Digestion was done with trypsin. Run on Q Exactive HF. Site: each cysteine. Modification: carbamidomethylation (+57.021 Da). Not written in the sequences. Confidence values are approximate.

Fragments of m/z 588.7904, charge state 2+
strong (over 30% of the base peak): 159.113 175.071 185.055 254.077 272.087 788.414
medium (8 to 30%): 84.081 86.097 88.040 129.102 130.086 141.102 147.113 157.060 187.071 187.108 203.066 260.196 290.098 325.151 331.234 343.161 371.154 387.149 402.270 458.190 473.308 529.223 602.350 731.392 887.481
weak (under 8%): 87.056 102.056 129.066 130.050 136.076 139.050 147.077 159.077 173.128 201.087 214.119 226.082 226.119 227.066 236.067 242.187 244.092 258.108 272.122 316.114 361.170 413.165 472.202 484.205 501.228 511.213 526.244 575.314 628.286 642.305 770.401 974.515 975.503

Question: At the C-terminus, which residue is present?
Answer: K (lysine).

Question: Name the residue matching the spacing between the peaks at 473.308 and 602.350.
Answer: With a residue mass of 129.043, glutamate (E) matches the gap of 129.042.

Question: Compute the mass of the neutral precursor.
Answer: Computed: 1175.566 Da. Method: (m/z − 1.00728) × 2.

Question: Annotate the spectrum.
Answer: 147.113 y1 +K, 260.196 y2 +L, 331.234 y3 +A, 402.270 y4 +A, 473.308 y5 +A, 602.350 y6 +E, 731.392 y7 +E, 788.414 y8 +G, 887.481 y9 +V, 974.515 y10 +S, 203.066 b2 +DS, 290.098 b3 +S, 129.102 y1-H2O, 130.086 y1-NH3, 242.187 y2-H2O, 770.401 y8-H2O, 185.055 b2-H2O, 272.087 b3-H2O, 371.154 b4-H2O, 88.040 a1, 175.071 a2, 159.077 int. GE-CO, 159.113 int. SV-CO, 187.071 int. GE, 187.108 int. SV, 201.087 int. EA, 214.119 int. AAA, 272.122 int. EAA, 316.114 int. GEE, 343.161 int. EAAA, 387.149 int. GEEA, 84.081 imm. K-NH3, 86.097 imm. L/I, 102.056 imm. E

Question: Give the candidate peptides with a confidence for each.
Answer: DSSVGEEAAALK (prob. 99%)

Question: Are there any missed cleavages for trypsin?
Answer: None present.

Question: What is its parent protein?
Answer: Uncharacterized protein (LOC100305993, I1JBN4), residues 167 to 178 (other genes whose proteins hold it: 2).